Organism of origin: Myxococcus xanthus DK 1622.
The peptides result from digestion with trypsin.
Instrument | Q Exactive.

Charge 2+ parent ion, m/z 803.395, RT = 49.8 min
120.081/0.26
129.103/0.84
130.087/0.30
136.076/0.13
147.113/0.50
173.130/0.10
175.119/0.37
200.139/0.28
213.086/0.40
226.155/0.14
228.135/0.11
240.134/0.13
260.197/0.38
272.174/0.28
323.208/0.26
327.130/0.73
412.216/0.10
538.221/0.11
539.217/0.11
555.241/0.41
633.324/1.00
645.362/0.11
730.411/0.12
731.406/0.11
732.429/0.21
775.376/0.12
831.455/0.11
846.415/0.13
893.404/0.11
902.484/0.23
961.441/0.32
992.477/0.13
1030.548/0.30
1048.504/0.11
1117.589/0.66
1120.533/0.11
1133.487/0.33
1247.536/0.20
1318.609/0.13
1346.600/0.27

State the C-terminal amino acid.
Lysine (K).

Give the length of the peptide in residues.
Its length is 14 residues.

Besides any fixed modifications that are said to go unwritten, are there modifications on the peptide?
None.

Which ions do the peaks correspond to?
147.113  y1 +K
260.197  y2 +I
645.362  y6
775.376  b6
846.415  b7 +A
961.441  b8 +D
1133.487  b10 +GD
1247.536  b11 +N
1346.600  b12 +V
129.103  y1-H2O
130.087  y1-NH3
1318.609  a12
120.081  imm F

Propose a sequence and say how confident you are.
DRQDLFADGDNVIK, probability 0.99

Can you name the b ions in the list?
b6, b7, b8, b10, b11 and b12.